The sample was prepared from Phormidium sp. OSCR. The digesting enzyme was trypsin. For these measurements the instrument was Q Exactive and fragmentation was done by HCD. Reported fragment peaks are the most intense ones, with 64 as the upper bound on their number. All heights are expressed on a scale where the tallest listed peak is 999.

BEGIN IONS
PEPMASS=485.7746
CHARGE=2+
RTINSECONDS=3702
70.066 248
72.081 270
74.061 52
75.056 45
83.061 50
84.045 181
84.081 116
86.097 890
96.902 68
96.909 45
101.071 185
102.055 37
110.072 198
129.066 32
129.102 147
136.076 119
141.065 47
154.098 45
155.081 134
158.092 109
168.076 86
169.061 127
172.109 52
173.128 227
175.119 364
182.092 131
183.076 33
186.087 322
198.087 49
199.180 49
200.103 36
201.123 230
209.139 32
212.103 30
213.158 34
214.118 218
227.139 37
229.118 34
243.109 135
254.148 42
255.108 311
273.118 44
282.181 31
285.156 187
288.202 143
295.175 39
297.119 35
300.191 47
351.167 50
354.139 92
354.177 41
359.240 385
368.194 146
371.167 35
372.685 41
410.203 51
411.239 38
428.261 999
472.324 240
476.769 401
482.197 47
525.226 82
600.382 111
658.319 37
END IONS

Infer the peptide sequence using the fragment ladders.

A neutral mass of 969.535 Da follows from the precursor at m/z 485.7746 with charge 2+.

y ladder, starting at 19.018 for water plus a proton, read from the C-terminus:
y1 175.119: +156.101 = R
y2 288.202: +113.083 = L/I
y3 359.240: +71.038 = A
y4 472.324: +113.084 = L/I
y5 600.382: +128.058 = Q
Subtract the last y ion from the whole peptide (MH+): 370.16 = a gap of unknown composition

b ladder, read from the N-terminal end, beginning with a proton (1.007):
b2 186.087: +185.080 = a gap (could be A + N, or G + Q, in either order)
b3 243.109: +57.022 = G
b4 371.167: +128.058 = Q

Reading, N- to C-terminus: [185.080 Da]GQQLALR (unresolved stretches are given as masses). L = Leu or Ile.

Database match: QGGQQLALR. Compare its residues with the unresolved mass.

QG accounts for the 185.080 gap (calc. 185.080).
Peptide mass: 969.536 Da (calculated).

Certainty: 99%
Fragment ions:
175.12  y1
288.20  y2
359.24  y3
472.32  y4
600.38  y5
186.09  b2
243.11  b3
371.17  b4
168.08  b2-H2O
169.06  b2-NH3
354.14  b4-NH3
482.20  b5-NH3
101.07  a1
158.09  a2
476.77  precursor-H2O²⁺
84.05  imm(Q-NH3)
86.10  imm(L/I)